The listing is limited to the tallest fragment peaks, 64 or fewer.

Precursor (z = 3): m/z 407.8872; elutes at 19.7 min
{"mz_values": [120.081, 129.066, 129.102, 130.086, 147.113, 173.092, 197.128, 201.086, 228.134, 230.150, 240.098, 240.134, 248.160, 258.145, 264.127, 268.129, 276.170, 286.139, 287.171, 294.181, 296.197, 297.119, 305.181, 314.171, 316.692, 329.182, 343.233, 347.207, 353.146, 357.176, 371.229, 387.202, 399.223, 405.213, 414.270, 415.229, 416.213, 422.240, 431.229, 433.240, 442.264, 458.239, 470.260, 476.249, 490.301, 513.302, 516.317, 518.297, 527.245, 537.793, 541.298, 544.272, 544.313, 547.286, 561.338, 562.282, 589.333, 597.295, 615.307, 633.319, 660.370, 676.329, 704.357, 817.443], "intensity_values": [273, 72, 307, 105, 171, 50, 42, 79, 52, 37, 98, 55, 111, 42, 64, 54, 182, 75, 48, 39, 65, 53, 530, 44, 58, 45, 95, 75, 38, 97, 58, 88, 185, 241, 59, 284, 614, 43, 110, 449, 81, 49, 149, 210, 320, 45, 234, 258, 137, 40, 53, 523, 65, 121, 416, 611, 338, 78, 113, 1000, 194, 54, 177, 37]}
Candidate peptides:
* FKEIAAEQGTK | 0.99
Modified residues: none; Chemical formula: C54H88N14O18; Calculated mass: 1220.6401 Da; Error: -0.3 ppm; Explained intensity: 75%; Bond coverage: 10 of 10; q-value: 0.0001; Neutral mass: 1220.640 Da
Ion assignments: 120.081 is immonium F, 129.102 is y1-H2O, 130.086 is y1-NH3, 147.113 is y1, 173.092 is int AE-CO, 201.086 is int AE, 230.150 is y2-H2O, 240.134 is int KE-H2O, 248.160 is y2, 258.145 is int KE, 276.170 is b2, 287.171 is y3-H2O, 305.181 is y3, 314.171 is int EIA, 371.229 is int KEI, 387.202 is b3-H2O, 405.213 is b3, 415.229 is y4-H2O, 416.213 is y4-NH3, 433.240 is y4, 442.264 is int KEIA, 490.301 is a4, 518.297 is b4, 537.793 is y10++, 544.272 is y5-H2O, 561.338 is a5, 562.282 is y5, 589.333 is b5, 615.307 is y6-H2O, 633.319 is y6, 660.370 is b6, 704.357 is y7, 817.443 is y8

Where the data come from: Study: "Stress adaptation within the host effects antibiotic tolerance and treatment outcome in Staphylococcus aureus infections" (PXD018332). Species of origin: Staphylococcus aureus. The study asks how host-mediated stress (acidic pH, neutrophils, murine abscesses) and antibiotic treatment promote antibiotic-tolerant persisters in Staphylococcus aureus. Proteomics of insoluble protein fractions was used to link protein aggregation with dormancy and regrowth. Recorded for this sample: extract: insoluble protein fraction, trypsin digest. Protease used: trypsin. The instrument in this experiment was Q Exactive.